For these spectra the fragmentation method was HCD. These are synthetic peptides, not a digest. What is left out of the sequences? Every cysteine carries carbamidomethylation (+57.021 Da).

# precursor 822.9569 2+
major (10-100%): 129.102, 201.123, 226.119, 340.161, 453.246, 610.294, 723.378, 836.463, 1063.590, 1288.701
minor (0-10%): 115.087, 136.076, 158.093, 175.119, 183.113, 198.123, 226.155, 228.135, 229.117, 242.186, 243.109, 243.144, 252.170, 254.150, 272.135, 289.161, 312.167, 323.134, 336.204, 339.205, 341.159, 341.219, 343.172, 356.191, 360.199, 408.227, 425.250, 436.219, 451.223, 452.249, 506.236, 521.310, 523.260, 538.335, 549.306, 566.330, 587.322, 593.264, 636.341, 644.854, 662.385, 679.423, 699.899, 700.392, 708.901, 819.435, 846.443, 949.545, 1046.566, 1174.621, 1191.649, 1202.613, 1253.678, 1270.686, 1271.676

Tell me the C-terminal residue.
It is arginine (R).

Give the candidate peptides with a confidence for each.
DLKPQNILLSYANR
Match probability: 0.99

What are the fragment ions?
y(1) at 175.119 | y(2) at 289.161 | y(3) at 360.199 | y(4) at 523.260 | y(5) at 610.294 | y(6) at 723.378 | y(7) at 836.463 | y(8) at 949.545 | y(9) at 1063.590 | y(10) at 1191.649 | y(11) at 1288.701 | y(11)++ at 644.854 | y(12)++ at 708.901 | b(2) at 229.117 | y(1)-NH3 at 158.093 | y(2)-NH3 at 272.135 | y(3)-NH3 at 343.172 | y(4)-NH3 at 506.236 | y(5)-NH3 at 593.264 | y(7)-NH3 at 819.435 | y(9)-NH3 at 1046.566 | y(10)-NH3 at 1174.621 | y(10)-H2O++ at 587.322 | y(11)-H2O at 1270.686 | y(11)-NH3 at 1271.676 | y(11)-NH3++ at 636.341 | y(12)-H2O++ at 699.899 | y(12)-NH3++ at 700.392 | b(3)-H2O at 339.205 | a(2) at 201.123 | int PQ-CO at 198.123 | int PQ at 226.119 | int KP at 226.155 | int NI at 228.135 | int LK at 242.186 | int QN at 243.109 | int PQN at 340.161 | int NIL at 341.219 | int QNI at 356.191 | int PQNI at 453.246 | int PQNIL at 566.330 | imm. Y at 136.076

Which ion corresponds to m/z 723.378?
You are looking at y(6) at m/z 723.378, which corresponds to the last 6 residues (LSYANR), charge 1+.

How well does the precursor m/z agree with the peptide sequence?
Referenced to the computed m/z of 822.9570, the error is -0.2 ppm.